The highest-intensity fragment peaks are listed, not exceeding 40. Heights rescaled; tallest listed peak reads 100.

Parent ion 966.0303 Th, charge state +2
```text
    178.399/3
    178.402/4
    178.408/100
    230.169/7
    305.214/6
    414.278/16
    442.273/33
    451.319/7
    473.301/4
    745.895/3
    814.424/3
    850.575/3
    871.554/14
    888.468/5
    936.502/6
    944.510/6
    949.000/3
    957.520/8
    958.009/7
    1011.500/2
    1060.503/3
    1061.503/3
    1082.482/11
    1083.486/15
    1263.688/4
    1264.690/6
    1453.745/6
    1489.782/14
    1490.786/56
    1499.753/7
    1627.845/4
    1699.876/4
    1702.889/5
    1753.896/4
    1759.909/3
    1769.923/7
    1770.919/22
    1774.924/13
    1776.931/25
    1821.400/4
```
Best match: (+304.21)-HPENYDLATLK(+304.21) + a sodium ion in place of a proton (+21.982 Da) (site open), 0.40
Measured neutral mass: 1930.046 Da
Peaks accounted for: b1 442.273 | a1 414.278 | y10 1489.782 | b6 1082.482 | p-17^2 957.520 | y1 451.319 | cleaved tag 305.214 | y8 1263.688

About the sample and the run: The sample material stems from Homo sapiens. Enzymatic digestion was performed using trypsin. Acquisition details: instrument Orbitrap Fusion Lumos, fragmentation HCD.